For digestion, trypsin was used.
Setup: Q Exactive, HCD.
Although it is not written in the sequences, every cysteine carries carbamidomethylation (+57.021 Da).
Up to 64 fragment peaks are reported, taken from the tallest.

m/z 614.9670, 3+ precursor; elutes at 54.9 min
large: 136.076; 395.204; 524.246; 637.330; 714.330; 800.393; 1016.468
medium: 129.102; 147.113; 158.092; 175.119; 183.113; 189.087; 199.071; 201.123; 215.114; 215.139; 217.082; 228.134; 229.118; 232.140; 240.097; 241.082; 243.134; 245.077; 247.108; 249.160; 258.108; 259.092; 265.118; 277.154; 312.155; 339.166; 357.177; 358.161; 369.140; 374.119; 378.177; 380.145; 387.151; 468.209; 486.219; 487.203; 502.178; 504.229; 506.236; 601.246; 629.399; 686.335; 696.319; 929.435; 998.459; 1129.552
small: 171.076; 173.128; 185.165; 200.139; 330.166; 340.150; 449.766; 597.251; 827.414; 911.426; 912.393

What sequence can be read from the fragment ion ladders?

The neutral mass of the precursor (m/z 614.9670, 3+) is 1841.879 Da.

y series, read from the C-terminus, beginning at water plus a proton (19.018):
y1 175.119: +156.101 = R
y2 232.140: +57.021 = G
y3 395.204: +163.064 = Y
y4 524.246: +129.042 = E
y5 637.330: +113.084 = L/I
y6 800.393: +163.063 = Y
y7 929.435: +129.042 = E
y8 1016.468: +87.033 = S
y9 1129.552: +113.084 = L/I
Subtracting the last y ion from MH+: 713.33 = a gap that this step does not resolve

b series, reading in from the N-terminus, initial value a proton (1.007):
b2 229.118: +228.111 = a gap that may be D + L/I, or E + V, or M + P (this step gives no order)
b3 358.161: +129.043 = E
b4 487.203: +129.042 = E
b6 714.330: +227.127 = a gap that may be A + R, or L/I + N, or Q + V (this step gives no order)
b7 827.414: +113.084 = L/I

So far the sequence reads [228.111]EE[227.127]LSEYLEYGR, with masses in place of the unread parts. L = Leu or Ile.

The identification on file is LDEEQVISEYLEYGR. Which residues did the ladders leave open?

LD accounts for the 228.111 gap (calc. 228.111).
QV accounts for the 227.127 gap (calc. 227.127).
Peptide mass: 1841.868 Da (calculated).

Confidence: 0.99
Ions assigned: [(175.119, "y1 +R"), (232.140, "y2 +G"), (395.204, "y3 +Y"), (524.246, "y4 +E"), (637.330, "y5 +L"), (800.393, "y6 +Y"), (929.435, "y7 +E"), (1016.468, "y8 +S"), (1129.552, "y9 +I"), (229.118, "b2 +LD"), (358.161, "b3 +E"), (487.203, "b4 +E"), (714.330, "b6 +QV"), (827.414, "b7 +I"), (158.092, "y1-NH3"), (215.114, "y2-NH3"), (378.177, "y3-NH3"), (506.236, "y4-H2O"), (911.426, "y7-H2O"), (998.459, "y8-H2O"), (340.150, "b3-H2O"), (597.251, "b5-H2O"), (696.319, "b6-H2O"), (201.123, "a2"), (330.166, "a3"), (686.335, "a6"), (189.087, "int SE-CO"), (199.071, "int SE-H2O"), (200.139, "int QV-CO"), (215.139, "int LE-CO"), (217.082, "int SE"), (228.134, "int QV"), (240.097, "int EQ-H2O"), (241.082, "int EE-H2O"), (243.134, "int LE"), (245.077, "int DE"), (249.160, "int YL-CO"), (258.108, "int EQ"), (259.092, "int EE"), (277.154, "int YL"), (339.166, "int EQV-H2O"), (357.177, "int EQV"), (369.140, "int EEQ-H2O"), (374.119, "int DEE"), (380.145, "int SEY"), (387.151, "int EEQ"), (486.219, "int EEQV"), (502.178, "int DEEQ"), (136.076, "imm. Y")]